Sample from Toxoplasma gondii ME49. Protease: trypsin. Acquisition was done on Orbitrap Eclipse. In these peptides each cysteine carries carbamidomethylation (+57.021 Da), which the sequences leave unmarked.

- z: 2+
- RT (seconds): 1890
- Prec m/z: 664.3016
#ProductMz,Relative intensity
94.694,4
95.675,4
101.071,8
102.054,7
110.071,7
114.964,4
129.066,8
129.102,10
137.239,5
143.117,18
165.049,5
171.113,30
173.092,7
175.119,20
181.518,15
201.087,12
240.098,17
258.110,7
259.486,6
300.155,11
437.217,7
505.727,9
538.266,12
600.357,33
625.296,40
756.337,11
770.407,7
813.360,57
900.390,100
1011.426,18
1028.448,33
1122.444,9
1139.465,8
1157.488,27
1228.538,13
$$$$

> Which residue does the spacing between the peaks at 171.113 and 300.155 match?
Observed 129.042, residue mass 129.043, matched to glutamate (E).

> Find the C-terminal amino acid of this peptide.
Residue: arginine (R).

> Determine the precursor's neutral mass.
Neutral mass = 2 × (m/z − 1.00728) = 1326.589 Da.

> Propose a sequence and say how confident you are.
VAEQSGMSTFDR
Est. probability: 0.99
Not ruled out: none close

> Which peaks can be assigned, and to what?
101.071 [Imm-Q] | 102.054 [Imm-E] | 143.117 [a2] | 171.113 [b2] | 173.092 [AE-CO internal] | 175.119 [y1] | 201.087 [AE internal] | 240.098 [EQ-H2O internal] | 258.110 [EQ internal] | 300.155 [b3] | 437.217 [y3] | 505.727 [y9-H2O^2] | 538.266 [y4] | 625.296 [y5] | 756.337 [y6] | 813.360 [y7] | 900.390 [y8] | 1011.426 [y9-NH3] | 1028.448 [y9] | 1139.465 [y10-H2O] | 1157.488 [y10] | 1228.538 [y11]

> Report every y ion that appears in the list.
y1, y3, y4, y5, y6, y7, y8, y9, y10 and y11.

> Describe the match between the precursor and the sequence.
The error is +0.9 ppm relative to the theoretical m/z of 664.3010.

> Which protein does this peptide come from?
Protein kinase (TGME49_231070, S8F667), residues 390 to 401.

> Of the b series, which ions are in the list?
b2 and b3.